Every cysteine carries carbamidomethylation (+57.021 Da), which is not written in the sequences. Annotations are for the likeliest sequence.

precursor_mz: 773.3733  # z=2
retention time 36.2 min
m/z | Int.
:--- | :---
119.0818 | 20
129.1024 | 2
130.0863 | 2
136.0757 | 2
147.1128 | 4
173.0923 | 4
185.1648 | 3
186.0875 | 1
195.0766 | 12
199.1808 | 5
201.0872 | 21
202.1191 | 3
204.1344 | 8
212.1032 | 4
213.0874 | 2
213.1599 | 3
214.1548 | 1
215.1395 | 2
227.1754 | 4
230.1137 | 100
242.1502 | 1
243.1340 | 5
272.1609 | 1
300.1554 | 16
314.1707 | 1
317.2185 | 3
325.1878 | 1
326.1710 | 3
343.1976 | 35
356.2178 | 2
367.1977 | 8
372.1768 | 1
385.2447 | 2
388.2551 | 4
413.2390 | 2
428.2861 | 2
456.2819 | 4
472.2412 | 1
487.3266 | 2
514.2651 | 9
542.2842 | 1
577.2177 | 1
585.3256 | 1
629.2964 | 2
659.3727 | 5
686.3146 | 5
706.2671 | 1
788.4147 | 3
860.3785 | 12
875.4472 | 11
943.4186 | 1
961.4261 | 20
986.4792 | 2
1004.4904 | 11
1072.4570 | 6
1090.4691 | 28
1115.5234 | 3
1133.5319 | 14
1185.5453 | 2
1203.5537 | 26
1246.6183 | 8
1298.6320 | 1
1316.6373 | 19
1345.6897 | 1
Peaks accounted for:
* 147.1128 = y1
* 204.1344 = y2
* 367.1977 = y3
* 514.2651 = y4
* 629.2964 = y5
* 686.3146 = y6
* 860.3785 = y8
* 961.4261 = y9
* 1090.4691 = y10
* 1203.5537 = y11
* 1316.6373 = y12
* 230.1137 = b2
* 343.1976 = b3
* 456.2819 = b4
* 585.3256 = b5
* 129.1024 = y1-H2O
* 130.0863 = y1-NH3
* 943.4186 = y9-H2O
* 1072.4570 = y10-H2O
* 1185.5453 = y11-H2O
* 1298.6320 = y12-H2O
* 212.1032 = b2-H2O
* 213.0874 = b2-NH3
* 325.1878 = b3-H2O
* 326.1710 = b3-NH3
* 202.1191 = a2
* 428.2861 = a4
* 199.1808 = int. II-CO
* 214.1548 = int. QI-CO
* 215.1395 = int. IE-CO
* 227.1754 = int. II
* 242.1502 = int. QI
* 243.1340 = int. IE
* 356.2178 = int. IIE
* 136.0757 = imm. Y
Assignment: TQIIETSSGDFYGK, confident
Elemental formula: C68H104N16O25 | Calculated mass: 1544.7359 Da | Precursor error: -2.5 ppm | Matched intensity: 67% | Backbone bonds with an ion: 11 of 13 | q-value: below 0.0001 | Order not shown by the fragments: T1-Q2

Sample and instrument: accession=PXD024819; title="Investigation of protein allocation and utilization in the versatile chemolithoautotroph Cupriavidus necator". Taxonomy: Cupriavidus necator H16. Recorded for this sample: strain: H16 (DSM 428); genome: GCA_000009285.2; material: whole cells; setting: chemostat steady state; medium: minimal medium, ammonium limitation (fructose carbon source); dilution rate: 0.25 per hour. The enzyme used for digestion was trypsin. MS2 spectra: HCD, acquired on Q Exactive HF.